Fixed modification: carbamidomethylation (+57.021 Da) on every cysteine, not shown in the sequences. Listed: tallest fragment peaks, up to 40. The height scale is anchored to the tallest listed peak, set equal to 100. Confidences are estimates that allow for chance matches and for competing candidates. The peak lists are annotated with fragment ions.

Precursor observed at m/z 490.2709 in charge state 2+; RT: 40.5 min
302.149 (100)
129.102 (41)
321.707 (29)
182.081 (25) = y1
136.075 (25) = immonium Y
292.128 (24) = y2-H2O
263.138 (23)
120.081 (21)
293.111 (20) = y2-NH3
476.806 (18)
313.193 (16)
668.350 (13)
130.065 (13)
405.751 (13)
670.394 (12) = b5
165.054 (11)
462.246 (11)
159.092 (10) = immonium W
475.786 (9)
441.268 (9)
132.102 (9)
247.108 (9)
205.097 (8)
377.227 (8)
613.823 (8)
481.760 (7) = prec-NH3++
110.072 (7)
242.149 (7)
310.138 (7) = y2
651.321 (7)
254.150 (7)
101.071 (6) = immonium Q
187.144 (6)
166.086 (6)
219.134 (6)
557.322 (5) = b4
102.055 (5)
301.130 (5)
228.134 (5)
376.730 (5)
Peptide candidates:
- KKNWIQY [99%]
Elemental formula: C47H70N12O11
Precursor mass error: -1.5 ppm
Intensity explained: 25%
Bonds covered: 3 of 6
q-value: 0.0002
Protein: Fibrinogen gamma chain (FGG, P02679)
Residues: 231-237
Species: Homo sapiens
Precursor neutral mass: 978.527 Da

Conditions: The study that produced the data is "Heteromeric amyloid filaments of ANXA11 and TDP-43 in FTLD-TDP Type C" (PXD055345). The sample analysed here came from Homo sapiens. Sample conditions: material: prefrontal cortex, sarkosyl-insoluble filament extract; clinical group: FTLD-TDP type C; extract: sarkosyl-insoluble, chymotrypsin digest; fraction: 1. The digest was prepared with chymotrypsin. Fragmentation by HCD; spectra measured on Q Exactive Plus.